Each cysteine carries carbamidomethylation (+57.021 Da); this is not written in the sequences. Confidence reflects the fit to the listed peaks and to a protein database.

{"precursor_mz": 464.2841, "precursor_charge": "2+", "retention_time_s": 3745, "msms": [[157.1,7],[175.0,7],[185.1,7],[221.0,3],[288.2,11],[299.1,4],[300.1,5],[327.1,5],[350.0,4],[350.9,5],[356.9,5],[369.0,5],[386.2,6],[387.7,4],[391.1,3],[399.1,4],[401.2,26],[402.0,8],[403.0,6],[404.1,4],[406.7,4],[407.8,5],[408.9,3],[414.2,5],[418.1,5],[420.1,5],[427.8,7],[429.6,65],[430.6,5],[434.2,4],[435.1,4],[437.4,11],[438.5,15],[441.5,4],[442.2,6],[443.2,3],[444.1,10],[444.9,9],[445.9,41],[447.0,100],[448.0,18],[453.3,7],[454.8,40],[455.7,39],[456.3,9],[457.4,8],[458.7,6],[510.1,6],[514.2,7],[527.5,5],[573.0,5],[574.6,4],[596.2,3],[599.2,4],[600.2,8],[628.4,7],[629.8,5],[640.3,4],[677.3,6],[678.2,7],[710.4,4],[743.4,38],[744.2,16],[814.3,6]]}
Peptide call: LADNLILR
Certainty: very high, 99%
Modified residues: none; Molecular formula: C41H74N12O12; Calculated mass: 926.5549 Da; Intensity explained: 28%; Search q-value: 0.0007; Order not fixed by the main ion series: none
Peak identities:
* 175.0 = y1
* 288.2 = y2
* 401.2 = y3
* 514.2 = y4
* 628.4 = y5
* 743.4 = y6
* 814.3 = y7
* 185.1 = b2
* 300.1 = b3
* 414.2 = b4
* 640.3 = b6
* 510.1 = b5-NH3
* 386.2 = a4
* 454.8 = prec-H2O^2
* 402.0 = y3 13C
* 744.2 = y6 13C

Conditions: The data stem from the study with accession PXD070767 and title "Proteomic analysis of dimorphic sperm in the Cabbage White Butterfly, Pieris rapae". Organism(s): Pieris rapae rapae. The sample: health: wild-caught adult male. Protease for the digest: trypsin. The spectra come from Orbitrap Fusion Lumos, and fragmentation was by CID. Expect fragment mass errors of up to 0.5 m/z.